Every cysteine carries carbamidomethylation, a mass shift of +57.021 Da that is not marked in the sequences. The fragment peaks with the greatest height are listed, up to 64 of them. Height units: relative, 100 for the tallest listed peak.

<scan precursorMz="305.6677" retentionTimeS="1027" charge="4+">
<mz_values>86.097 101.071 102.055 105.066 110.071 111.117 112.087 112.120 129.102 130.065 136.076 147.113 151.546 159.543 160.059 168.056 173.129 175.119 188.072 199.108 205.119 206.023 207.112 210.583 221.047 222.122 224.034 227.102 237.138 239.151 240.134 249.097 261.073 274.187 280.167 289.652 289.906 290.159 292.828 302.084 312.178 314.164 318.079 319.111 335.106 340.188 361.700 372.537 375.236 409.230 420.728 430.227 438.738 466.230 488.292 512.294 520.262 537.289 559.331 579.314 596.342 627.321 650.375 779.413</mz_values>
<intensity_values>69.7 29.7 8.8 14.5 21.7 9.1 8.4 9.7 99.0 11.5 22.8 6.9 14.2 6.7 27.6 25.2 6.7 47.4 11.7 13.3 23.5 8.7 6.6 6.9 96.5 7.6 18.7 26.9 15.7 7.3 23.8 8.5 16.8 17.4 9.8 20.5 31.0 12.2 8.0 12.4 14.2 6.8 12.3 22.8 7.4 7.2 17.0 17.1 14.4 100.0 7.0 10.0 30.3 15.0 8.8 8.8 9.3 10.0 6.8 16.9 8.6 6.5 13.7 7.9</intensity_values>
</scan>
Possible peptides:
1. SQKPELQPHR - near certain, 99%
Modifications: none; Intensity explained: 34%; Backbone bonds with an ion: 7 of 9; From protein: Protein KRBA1 (KRBA1, A5PL33); Species: Homo sapiens
Fragment assignments: 86.097 immonium L/I; 101.071 immonium Q; 102.055 immonium E; 110.071 immonium H; 112.087 immonium R-17; 175.119 y1; 205.119 y3^2; 292.828 y7^3; 312.178 y2; 340.188 internal-PEL; 409.230 y3; 430.227 y7-17^2; 438.738 y7^2; 520.262 y4-17; 537.289 y4; 650.375 y5; 779.413 y6

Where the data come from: The specimen is from Homo sapiens. Recorded for this sample: strain: HEK293T; material: cells; genotype: FLAG-KAP1 overexpression. The proteins were cleaved with trypsin. Acquisition details: instrument Q Exactive, fragmentation HCD.